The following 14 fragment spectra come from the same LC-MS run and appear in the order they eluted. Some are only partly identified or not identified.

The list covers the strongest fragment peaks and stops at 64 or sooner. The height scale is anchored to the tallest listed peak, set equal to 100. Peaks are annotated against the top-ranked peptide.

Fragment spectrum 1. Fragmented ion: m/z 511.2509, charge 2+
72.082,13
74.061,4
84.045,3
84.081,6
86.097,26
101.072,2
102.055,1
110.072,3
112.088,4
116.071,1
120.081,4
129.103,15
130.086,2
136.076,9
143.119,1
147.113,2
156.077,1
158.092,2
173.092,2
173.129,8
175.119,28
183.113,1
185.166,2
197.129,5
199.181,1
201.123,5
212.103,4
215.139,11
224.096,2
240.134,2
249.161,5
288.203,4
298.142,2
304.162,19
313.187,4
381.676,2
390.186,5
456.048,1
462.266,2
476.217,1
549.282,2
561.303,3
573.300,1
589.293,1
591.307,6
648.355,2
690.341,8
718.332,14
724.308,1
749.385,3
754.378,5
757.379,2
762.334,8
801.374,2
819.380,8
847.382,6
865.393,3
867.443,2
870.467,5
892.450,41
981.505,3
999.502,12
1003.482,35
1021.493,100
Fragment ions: [(84.045, "immonium E-H2O"), (86.097, "immonium L/I"), (102.055, "immonium E"), (112.088, "immonium R-NH3"), (158.092, "y1-NH3"), (175.119, "y1"), (304.162, "y2"), (476.217, "b4"), (561.303, "a5"), (589.293, "b5"), (690.341, "a6"), (718.332, "b6"), (757.379, "y6"), (819.380, "a7"), (847.382, "b7"), (870.467, "y7"), (1021.493, "p")]
Rank 1: ELPNIEER, carrying a sodium ion in place of a proton (+21.982 Da) at an undetermined site
Certainty: high, 90%

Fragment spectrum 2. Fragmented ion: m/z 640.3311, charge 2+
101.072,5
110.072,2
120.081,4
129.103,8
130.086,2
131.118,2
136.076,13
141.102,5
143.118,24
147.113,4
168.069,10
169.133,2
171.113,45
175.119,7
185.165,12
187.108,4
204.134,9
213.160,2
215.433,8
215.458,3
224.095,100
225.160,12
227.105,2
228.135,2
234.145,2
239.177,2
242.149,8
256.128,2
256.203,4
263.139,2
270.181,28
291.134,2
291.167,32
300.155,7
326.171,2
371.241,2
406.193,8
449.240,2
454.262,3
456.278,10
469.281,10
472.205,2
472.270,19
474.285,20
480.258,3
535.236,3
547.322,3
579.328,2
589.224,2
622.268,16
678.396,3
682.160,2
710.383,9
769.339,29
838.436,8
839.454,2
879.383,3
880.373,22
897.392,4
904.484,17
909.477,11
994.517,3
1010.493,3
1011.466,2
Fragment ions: [(101.072, "immonium Q"), (120.081, "immonium F"), (129.103, "y1-H2O"), (130.086, "y1-NH3"), (143.118, "a2"), (147.113, "y1"), (171.113, "b2"), (234.145, "y2"), (270.181, "b3"), (406.193, "y3"), (535.236, "y4"), (622.268, "y5"), (769.339, "y6"), (879.383, "y7-H2O"), (880.373, "y7-NH3"), (897.392, "y7")]
Rank 1: VAVIQFSED[Carbamidomethyl]SK
Certainty: low, 60%
Alternatives: VAVIQFSEDSK[Carbamidomethyl], very low, 5%; something unlisted, very low, 35%
Localization is not certain.

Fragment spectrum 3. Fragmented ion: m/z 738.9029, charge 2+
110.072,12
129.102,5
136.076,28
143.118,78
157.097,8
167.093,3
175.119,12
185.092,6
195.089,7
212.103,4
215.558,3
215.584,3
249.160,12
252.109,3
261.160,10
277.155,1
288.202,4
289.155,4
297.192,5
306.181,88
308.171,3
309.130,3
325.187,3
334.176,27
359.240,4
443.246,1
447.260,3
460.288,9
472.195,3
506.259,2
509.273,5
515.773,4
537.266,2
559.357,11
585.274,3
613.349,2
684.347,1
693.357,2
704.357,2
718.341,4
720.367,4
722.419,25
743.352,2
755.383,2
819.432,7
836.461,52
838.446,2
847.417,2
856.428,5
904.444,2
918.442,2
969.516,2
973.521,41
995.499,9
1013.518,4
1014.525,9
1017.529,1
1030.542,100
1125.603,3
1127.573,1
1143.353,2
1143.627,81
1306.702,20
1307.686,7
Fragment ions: [(110.072, "immonium H"), (136.076, "immonium Y"), (143.118, "a1"), (167.093, "int GH-CO"), (175.119, "y1"), (195.089, "int GH"), (249.160, "int YL-CO"), (252.109, "int HN"), (277.155, "int YL"), (288.202, "y2"), (306.181, "a2"), (308.171, "int LGH"), (309.130, "int GHN"), (334.176, "b2"), (359.240, "y3"), (447.260, "b3"), (460.288, "y4"), (472.195, "int GHNY"), (515.773, "y9++"), (559.357, "y5"), (722.419, "y6"), (755.383, "b6"), (819.432, "y7-NH3"), (836.461, "y7"), (918.442, "b7"), (973.521, "y8"), (1013.518, "y9-NH3"), (1030.542, "y9"), (1143.627, "y10")]
Rank 1: [Carbamidomethyl]-LYLGHNYVTAIR
Certainty: moderate, 70%
Alternatives: something unlisted, very low, 30%

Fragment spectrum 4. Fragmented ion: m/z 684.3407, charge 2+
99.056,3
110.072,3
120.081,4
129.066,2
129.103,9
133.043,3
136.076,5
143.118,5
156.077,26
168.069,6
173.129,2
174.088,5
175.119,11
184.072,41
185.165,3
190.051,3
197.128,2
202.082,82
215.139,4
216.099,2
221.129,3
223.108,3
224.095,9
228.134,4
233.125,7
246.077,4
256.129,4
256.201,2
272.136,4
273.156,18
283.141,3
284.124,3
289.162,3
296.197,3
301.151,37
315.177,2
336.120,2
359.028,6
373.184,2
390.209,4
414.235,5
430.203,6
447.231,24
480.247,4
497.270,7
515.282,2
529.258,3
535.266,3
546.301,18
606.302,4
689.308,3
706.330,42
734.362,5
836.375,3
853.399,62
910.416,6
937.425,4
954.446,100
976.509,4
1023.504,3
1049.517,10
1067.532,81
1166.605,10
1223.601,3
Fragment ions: [(120.081, "immonium F"), (133.043, "immonium C(cam)"), (174.088, "a2"), (175.119, "y1"), (184.072, "b2-H2O"), (197.128, "int LT-H2O"), (202.082, "b2"), (215.139, "int LT"), (216.099, "int TN"), (272.136, "y2-NH3"), (273.156, "a3"), (283.141, "b3-H2O"), (289.162, "y2"), (301.151, "b3"), (373.184, "y3-NH3"), (390.209, "y3"), (414.235, "b4"), (430.203, "y4-NH3"), (447.231, "y4"), (497.270, "b5-H2O"), (515.282, "b5"), (546.301, "y5"), (689.308, "y6-NH3"), (706.330, "y6"), (836.375, "y7-NH3"), (853.399, "y7"), (937.425, "y8-NH3"), (954.446, "y8"), (1049.517, "y9-H2O"), (1067.532, "y9"), (1166.605, "y10")]
Rank 1: [Carbamidomethyl]-SGVLTFC[Carbamidomethyl]VGTNR
Certainty: moderate, 75%
Alternatives: something unlisted, very low, 25%

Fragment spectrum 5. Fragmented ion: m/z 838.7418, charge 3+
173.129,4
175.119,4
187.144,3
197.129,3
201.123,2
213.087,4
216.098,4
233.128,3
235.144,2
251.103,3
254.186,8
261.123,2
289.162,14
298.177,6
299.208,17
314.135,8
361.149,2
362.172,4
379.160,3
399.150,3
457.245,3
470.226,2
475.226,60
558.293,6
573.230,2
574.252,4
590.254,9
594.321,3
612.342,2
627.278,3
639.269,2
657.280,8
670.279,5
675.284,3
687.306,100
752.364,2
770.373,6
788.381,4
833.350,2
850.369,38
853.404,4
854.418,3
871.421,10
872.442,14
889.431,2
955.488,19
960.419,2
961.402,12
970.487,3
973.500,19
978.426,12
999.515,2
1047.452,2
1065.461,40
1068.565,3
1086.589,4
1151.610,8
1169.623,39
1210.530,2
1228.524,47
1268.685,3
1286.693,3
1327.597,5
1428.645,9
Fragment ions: [(173.129, "int TV-CO"), (175.119, "y1"), (201.123, "int TV"), (213.087, "int PD"), (216.098, "int SQ"), (233.128, "int PY-CO"), (251.103, "int YS"), (261.123, "int PY"), (289.162, "y3"), (299.208, "b2"), (314.135, "int PDT"), (361.149, "int YSQ-H2O"), (362.172, "int TPY"), (379.160, "int YSQ"), (399.150, "int PDGE"), (475.226, "y5"), (573.230, "y6-NH3"), (574.252, "int PDTPY"), (590.254, "y6"), (594.321, "b10++"), (612.342, "b5"), (670.279, "y7-NH3"), (687.306, "y7"), (833.350, "y8-NH3"), (850.369, "y8"), (955.488, "b8-H2O"), (960.419, "y9-H2O"), (961.402, "y9-NH3"), (973.500, "b8"), (978.426, "y9"), (1047.452, "y10-H2O"), (1065.461, "y10"), (1068.565, "b9-H2O"), (1086.589, "b9"), (1169.623, "b10-H2O"), (1228.524, "y11"), (1268.685, "b11-H2O"), (1286.693, "b11"), (1327.597, "y12"), (1428.645, "y13")]
Rank 1: [Carbamidomethyl]-LKPDTPYTITVYSQYPDGEGGR
Certainty: moderate, 70%
Alternatives: something unlisted, very low, 30%

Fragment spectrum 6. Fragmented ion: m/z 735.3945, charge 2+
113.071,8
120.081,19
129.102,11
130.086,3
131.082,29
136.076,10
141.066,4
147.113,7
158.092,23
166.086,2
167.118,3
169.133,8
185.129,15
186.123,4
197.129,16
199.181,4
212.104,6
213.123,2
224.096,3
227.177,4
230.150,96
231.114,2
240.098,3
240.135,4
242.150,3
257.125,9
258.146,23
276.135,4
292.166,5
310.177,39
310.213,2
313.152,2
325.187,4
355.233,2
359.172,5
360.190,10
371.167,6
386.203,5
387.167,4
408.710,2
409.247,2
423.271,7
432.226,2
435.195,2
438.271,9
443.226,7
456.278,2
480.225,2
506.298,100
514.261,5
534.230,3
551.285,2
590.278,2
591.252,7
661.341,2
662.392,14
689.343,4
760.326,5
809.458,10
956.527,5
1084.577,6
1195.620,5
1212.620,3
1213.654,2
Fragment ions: [(120.081, "immonium F"), (129.102, "y1-H2O"), (130.086, "y1-NH3"), (131.082, "a1"), (136.076, "immonium Y"), (147.113, "y1"), (169.133, "int VP-CO"), (197.129, "int VP"), (230.150, "a2"), (240.135, "b2-H2O"), (257.125, "int QGA"), (258.146, "b2"), (276.135, "int GAF"), (292.166, "y2-H2O"), (310.177, "y2"), (360.190, "int PVY"), (386.203, "b3"), (409.247, "y3"), (443.226, "b4"), (506.298, "y4"), (514.261, "b5"), (661.341, "b6"), (662.392, "y6"), (809.458, "y7"), (956.527, "y8"), (1084.577, "y10"), (1195.620, "y11-NH3")]
Rank 1: [Carbamidomethyl]-TVQGAFFGVPVYK
Certainty: moderate, 75%
Alternatives: something unlisted, very low, 25%

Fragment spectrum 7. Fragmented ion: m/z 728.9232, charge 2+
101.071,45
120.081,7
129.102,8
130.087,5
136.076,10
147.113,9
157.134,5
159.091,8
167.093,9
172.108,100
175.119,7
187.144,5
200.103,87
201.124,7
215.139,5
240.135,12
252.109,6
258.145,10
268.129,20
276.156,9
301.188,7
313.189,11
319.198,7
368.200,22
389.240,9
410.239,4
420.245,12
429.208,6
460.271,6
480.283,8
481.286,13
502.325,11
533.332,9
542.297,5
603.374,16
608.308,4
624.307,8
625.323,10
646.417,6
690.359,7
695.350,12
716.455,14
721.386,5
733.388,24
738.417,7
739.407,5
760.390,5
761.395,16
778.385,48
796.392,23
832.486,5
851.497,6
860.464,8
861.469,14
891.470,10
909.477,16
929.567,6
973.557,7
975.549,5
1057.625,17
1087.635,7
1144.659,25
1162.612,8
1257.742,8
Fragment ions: [(101.071, "a1"), (129.102, "y1-H2O"), (130.087, "y1-NH3"), (147.113, "y1"), (172.108, "a2"), (187.144, "int LT-CO"), (200.103, "b2"), (201.124, "int LS"), (215.139, "int LT"), (258.145, "y2-H2O"), (276.156, "y2"), (313.189, "b3"), (389.240, "y3"), (502.325, "y4"), (603.374, "y5"), (624.307, "b7-H2O"), (716.455, "y6"), (929.567, "y8"), (1057.625, "y10"), (1144.659, "y11"), (1257.742, "y12")]
Rank 1: [Carbamidomethyl]-AALSGANVLTLIEK
Certainty: moderate, 70%
Alternatives: something unlisted, very low, 30%

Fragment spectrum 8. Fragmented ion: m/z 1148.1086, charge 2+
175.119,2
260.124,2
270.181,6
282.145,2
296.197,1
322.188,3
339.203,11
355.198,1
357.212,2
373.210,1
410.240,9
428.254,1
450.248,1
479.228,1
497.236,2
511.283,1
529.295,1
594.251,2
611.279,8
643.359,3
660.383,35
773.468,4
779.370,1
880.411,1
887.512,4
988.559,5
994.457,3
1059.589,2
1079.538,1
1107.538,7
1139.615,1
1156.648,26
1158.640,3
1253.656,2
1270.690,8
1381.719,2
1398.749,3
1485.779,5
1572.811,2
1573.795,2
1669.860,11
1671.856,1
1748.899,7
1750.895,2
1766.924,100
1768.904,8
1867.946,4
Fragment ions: [(175.119, "y1"), (260.124, "int SAT"), (270.181, "b2"), (282.145, "int PPS"), (322.188, "y2"), (339.203, "b3-H2O"), (357.212, "b3"), (373.210, "int LSAT"), (410.240, "b4-H2O"), (428.254, "b4"), (450.248, "y3"), (497.236, "int PPSSQ"), (511.283, "b5-H2O"), (529.295, "b5"), (611.279, "int PPSSQN"), (643.359, "y5-NH3"), (660.383, "y5"), (773.468, "y6"), (887.512, "y7"), (988.559, "y8"), (1059.589, "y9"), (1156.648, "y10"), (1253.656, "y11-NH3"), (1270.690, "y11"), (1381.719, "y12-NH3"), (1398.749, "y12"), (1485.779, "y13"), (1572.811, "y14"), (1669.860, "y15"), (1748.899, "y16-H2O"), (1766.924, "y16"), (1867.946, "y17")]
Rank 1: [Carbamyl]-LLSATPPSSQNPATNIPLQFR
Certainty: high, 85%
Alternatives: something unlisted, very low, 15%
Formula: C101H163N29O32
Backbone bonds with an ion: 18 of 20
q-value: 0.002
Residues the ladder does not order: L1-L2, P17-L18

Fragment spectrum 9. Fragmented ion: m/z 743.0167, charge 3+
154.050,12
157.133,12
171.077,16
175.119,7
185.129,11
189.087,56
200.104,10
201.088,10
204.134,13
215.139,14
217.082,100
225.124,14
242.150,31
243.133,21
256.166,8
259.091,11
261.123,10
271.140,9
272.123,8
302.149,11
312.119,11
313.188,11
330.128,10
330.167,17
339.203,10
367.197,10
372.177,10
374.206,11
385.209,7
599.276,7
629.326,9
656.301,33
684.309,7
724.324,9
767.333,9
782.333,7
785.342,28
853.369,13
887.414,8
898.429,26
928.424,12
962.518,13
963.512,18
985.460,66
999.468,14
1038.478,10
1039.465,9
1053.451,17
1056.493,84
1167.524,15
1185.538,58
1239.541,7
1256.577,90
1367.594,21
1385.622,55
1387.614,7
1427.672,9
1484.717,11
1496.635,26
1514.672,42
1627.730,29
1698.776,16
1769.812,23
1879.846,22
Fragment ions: [(157.133, "int AL-CO"), (185.129, "int AL"), (189.087, "a2"), (200.104, "int QA"), (201.088, "int EA"), (204.134, "y2"), (215.139, "int EL-CO"), (217.082, "b2"), (225.124, "int EL-H2O"), (242.150, "int LQ"), (243.133, "int EL"), (256.166, "int AAL"), (259.091, "int EE"), (271.140, "int QAA"), (272.123, "int AEA"), (312.119, "int EEA-H2O"), (313.188, "int LQA"), (330.128, "int EEA"), (330.167, "b3"), (372.177, "int LEE"), (385.209, "int AALE"), (656.301, "y5"), (684.309, "y12-H2O++"), (767.333, "y6-H2O"), (785.342, "y6"), (898.429, "y7"), (985.460, "y8"), (1038.478, "y9-H2O"), (1039.465, "y9-NH3"), (1056.493, "y9"), (1167.524, "y10-H2O"), (1185.538, "y10"), (1239.541, "y11-NH3"), (1256.577, "y11"), (1385.622, "y12"), (1514.672, "y13"), (1627.730, "y14"), (1698.776, "y15"), (1769.812, "y16")]
Rank 1: SELQAALEEAEASLEH[Carbamidomethyl]EEGK
Certainty: low, 60%
Alternatives: SELQAALEEAEASLEHE[Carbamidomethyl]EGK, very low, 5%; SELQAALEEAEASLEHEE[Carbamidomethyl]GK, very low, 5%; something unlisted, very low, 30%
Localization is not certain.

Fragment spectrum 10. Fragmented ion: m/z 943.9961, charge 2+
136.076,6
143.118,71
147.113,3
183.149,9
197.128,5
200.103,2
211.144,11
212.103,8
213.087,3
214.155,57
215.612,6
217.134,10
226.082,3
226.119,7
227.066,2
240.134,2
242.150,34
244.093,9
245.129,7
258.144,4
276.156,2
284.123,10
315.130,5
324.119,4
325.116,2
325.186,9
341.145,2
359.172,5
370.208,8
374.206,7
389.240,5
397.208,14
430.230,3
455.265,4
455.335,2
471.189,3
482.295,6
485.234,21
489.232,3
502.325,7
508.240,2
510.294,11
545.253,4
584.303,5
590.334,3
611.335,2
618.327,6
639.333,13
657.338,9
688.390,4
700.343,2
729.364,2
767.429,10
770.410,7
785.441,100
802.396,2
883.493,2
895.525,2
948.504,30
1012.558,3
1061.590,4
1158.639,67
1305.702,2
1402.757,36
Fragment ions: [(136.076, "immonium Y"), (143.118, "a1"), (147.113, "y1"), (183.149, "int PL-CO"), (200.103, "int AQ"), (211.144, "int PL"), (213.087, "int DP"), (214.155, "a2"), (217.134, "int PF-CO"), (242.150, "b2"), (244.093, "int QD"), (245.129, "int PF"), (258.144, "y2-H2O"), (276.156, "y2"), (284.123, "int PGE"), (315.130, "int AQD"), (341.145, "int QDP"), (370.208, "b3"), (374.206, "int PLY"), (389.240, "y3"), (397.208, "int PGEL"), (455.265, "int PFPL"), (485.234, "b4"), (502.325, "y4"), (510.294, "int PGELL"), (618.327, "int PFPLY"), (639.333, "int PGELLE"), (688.390, "y6"), (729.364, "b6"), (767.429, "y7-H2O"), (785.441, "y7"), (948.504, "y8"), (1061.590, "y9"), (1158.639, "y10"), (1305.702, "y11"), (1402.757, "y12")]
Rank 1: [Carbamidomethyl]-LAQDPFPLYPGELLEK
Certainty: moderate, 75%
Alternatives: something unlisted, very low, 25%

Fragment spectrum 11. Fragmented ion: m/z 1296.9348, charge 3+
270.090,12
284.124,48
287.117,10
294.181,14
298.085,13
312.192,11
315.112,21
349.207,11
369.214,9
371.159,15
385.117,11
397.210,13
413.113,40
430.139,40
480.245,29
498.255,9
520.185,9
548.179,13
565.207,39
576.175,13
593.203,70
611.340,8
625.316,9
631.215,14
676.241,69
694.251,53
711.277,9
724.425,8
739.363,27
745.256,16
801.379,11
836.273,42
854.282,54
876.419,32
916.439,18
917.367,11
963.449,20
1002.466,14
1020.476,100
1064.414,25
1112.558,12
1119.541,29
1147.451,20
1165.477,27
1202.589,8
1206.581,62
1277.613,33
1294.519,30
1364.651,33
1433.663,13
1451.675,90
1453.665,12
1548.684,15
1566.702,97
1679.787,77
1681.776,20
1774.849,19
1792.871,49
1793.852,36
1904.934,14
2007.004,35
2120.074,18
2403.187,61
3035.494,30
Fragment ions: [(284.124, "int PAD"), (287.117, "a2"), (294.181, "int PIT-H2O"), (312.192, "int PIT"), (315.112, "b2"), (349.207, "y3"), (397.210, "int PADI"), (430.139, "b3"), (498.255, "int PADIT"), (565.207, "a4"), (593.203, "b4"), (611.340, "int PADITI"), (625.316, "y5"), (676.241, "b5-H2O"), (694.251, "b5"), (739.363, "y6"), (836.273, "b6-H2O"), (854.282, "b6"), (876.419, "y7"), (963.449, "y8"), (1002.466, "y9-H2O"), (1020.476, "y9"), (1064.414, "b8"), (1119.541, "y10"), (1147.451, "b9-H2O"), (1206.581, "y11"), (1277.613, "y12"), (1294.519, "b10-H2O"), (1364.651, "y13"), (1433.663, "y14-H2O"), (1451.675, "y14"), (1548.684, "y15-H2O"), (1566.702, "y15"), (1679.787, "y16"), (1774.849, "y17-H2O"), (1792.871, "y17"), (2007.004, "y19"), (2120.074, "y20"), (2403.187, "y23"), (3035.494, "y29")]
Rank 1: [Carbamidomethyl]-C[Carbamidomethyl]PDYTC[Carbamidomethyl]PITFSSPADITILLDSSASVGSHNFETTK
Certainty: moderate, 70%
Alternatives: something unlisted, very low, 30%

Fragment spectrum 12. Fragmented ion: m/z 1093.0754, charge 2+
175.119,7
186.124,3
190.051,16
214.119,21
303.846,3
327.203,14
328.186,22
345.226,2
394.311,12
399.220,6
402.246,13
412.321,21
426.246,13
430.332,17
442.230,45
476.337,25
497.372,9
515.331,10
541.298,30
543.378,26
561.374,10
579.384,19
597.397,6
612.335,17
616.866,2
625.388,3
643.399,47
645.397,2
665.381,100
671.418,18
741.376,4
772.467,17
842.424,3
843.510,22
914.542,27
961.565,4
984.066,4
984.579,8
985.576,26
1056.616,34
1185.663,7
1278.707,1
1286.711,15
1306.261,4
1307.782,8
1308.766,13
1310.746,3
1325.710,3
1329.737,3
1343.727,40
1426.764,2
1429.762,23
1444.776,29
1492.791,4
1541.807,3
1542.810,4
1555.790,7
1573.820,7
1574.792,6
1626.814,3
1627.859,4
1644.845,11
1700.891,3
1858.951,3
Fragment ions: [(175.119, "y1"), (186.124, "a2"), (214.119, "b2"), (327.203, "b3"), (328.186, "int VLD"), (345.226, "y3"), (402.246, "y4"), (442.230, "b4"), (515.331, "y5"), (541.298, "b5"), (612.335, "b6"), (671.418, "y7"), (741.376, "b7"), (772.467, "y8"), (842.424, "b8"), (843.510, "y9"), (914.542, "y10"), (985.576, "y11"), (1056.616, "y12"), (1185.663, "y13"), (1286.711, "y14"), (1325.710, "y15-H2O"), (1343.727, "y15"), (1426.764, "y16-H2O"), (1444.776, "y16"), (1573.820, "y17"), (1644.845, "y18"), (1858.951, "y20")]
Rank 1: [Carbamyl]-AVLDVAETGTEAAAATGVIGGIR
Certainty: high, 90%
Formula: C92H157N27O34
Backbone bonds with an ion: 19 of 22
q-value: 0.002
Residues the ladder does not order: A1-V2, G17-V18, G21-I22

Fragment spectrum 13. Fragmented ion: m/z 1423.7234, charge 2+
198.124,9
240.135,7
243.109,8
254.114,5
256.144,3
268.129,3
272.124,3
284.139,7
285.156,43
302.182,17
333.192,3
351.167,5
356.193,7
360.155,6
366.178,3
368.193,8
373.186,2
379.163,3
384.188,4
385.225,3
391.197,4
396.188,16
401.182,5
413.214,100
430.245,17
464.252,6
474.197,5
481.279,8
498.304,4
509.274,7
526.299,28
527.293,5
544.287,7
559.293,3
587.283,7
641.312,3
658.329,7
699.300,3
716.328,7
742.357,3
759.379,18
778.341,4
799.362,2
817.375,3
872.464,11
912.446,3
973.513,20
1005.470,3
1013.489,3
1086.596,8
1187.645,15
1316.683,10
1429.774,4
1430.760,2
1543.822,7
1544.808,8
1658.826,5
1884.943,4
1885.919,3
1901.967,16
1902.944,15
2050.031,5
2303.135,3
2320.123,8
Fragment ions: [(243.109, "int NQ"), (254.114, "int PSS-H2O"), (256.144, "int PW-CO"), (268.129, "b2-NH3"), (272.124, "int PSS"), (284.139, "int PW"), (285.156, "b2"), (333.192, "y2"), (356.193, "int NQL"), (360.155, "int PFD"), (396.188, "b3-NH3"), (413.214, "b3"), (430.245, "y3"), (474.197, "int PFDN"), (498.304, "a4"), (509.274, "b4-NH3"), (526.299, "b4"), (544.287, "y4"), (587.283, "int PFDNL"), (658.329, "y5"), (716.328, "int PFDNLE"), (742.357, "y6-NH3"), (759.379, "y6"), (872.464, "y7"), (973.513, "y8"), (1086.596, "y9"), (1187.645, "y10"), (1316.683, "y11"), (1429.774, "y12"), (1543.822, "y13"), (1658.826, "y14"), (1884.943, "y16-H2O"), (1885.919, "y16-NH3"), (2050.031, "y17")]
Rank 1: [Carbamidomethyl]-LNQLPSSFPFDNLETLTLTNNPWK
Certainty: moderate, 70%
Alternatives: something unlisted, very low, 30%

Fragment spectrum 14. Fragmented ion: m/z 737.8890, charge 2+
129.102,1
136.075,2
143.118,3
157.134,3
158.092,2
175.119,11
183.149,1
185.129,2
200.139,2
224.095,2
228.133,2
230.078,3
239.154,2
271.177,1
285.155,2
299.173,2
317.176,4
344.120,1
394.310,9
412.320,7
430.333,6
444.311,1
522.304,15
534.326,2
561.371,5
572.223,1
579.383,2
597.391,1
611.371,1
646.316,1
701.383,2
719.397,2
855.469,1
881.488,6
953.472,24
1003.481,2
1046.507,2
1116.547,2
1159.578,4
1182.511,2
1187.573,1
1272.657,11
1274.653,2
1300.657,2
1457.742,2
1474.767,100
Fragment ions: [(136.075, "immonium Y"), (157.134, "a2"), (158.092, "y1-NH3"), (175.119, "y1"), (185.129, "b2"), (271.177, "a3"), (285.155, "int NLG"), (299.173, "b3"), (522.304, "y4"), (953.472, "b9"), (1159.578, "y10-NH3"), (1187.573, "b11"), (1272.657, "a12"), (1300.657, "b12"), (1474.767, "p")]
Rank 1: ALNLGYALDYALR + a sodium ion in place of a proton (+21.982 Da) (site open)
Certainty: high, 90%

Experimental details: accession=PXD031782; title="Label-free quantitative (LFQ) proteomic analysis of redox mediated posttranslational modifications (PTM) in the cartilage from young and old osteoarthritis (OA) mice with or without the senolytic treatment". Derived from Mus musculus. Sample details: strain: C57BL/6; material: knee joint cartilage; health: osteoarthritis (anterior cruciate ligament transection). Proteins were subjected to digestion with trypsin. Data were collected on Q Exactive HF.